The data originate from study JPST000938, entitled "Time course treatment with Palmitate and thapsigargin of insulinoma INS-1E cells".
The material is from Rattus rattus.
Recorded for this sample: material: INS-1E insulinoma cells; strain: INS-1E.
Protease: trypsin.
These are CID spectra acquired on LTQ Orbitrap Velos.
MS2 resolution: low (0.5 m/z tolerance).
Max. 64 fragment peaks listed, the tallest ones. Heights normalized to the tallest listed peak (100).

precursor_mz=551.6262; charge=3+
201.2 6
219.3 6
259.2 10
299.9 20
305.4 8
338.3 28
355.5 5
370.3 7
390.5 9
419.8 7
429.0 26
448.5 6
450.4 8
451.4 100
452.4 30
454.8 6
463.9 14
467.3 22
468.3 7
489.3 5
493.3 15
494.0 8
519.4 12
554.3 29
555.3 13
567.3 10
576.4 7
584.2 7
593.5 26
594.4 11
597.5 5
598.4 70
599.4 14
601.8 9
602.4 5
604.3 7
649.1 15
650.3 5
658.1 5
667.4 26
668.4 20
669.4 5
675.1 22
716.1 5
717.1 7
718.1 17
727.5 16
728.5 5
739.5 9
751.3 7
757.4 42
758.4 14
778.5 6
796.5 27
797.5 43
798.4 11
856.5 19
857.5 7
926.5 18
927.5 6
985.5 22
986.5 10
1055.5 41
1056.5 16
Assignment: [+304.2054]-FDTEEEFK[+304.2054]
ID confidence: very strong
Other possibilities: none
PTMs: an iTRAQ 8-plex tag on the N-terminus and an iTRAQ 8-plex tag on K8 | Calculated mass: 1651.8555 Da | Precursor error: +0.8 ppm | Bond coverage: 6 of 7 | Order not shown by the fragments: F1-D2
Annotation:
299.9: y2++
419.8: y4-H2O++
429.0: y4++
451.4: y1
454.8: b5-H2O++
463.9: b5++
493.3: y5++
519.4: b6-H2O++
567.3: b2
598.4: y2
599.4: y2 M+1
601.8: b7++ or y7++
727.5: y3
728.5: y3 M+1
797.5: b4
798.4: b4 M+1
856.5: y4
857.5: y4 M+1
926.5: b5
927.5: b5 M+1
985.5: y5
986.5: y5 M+1
1055.5: b6
1056.5: b6 M+1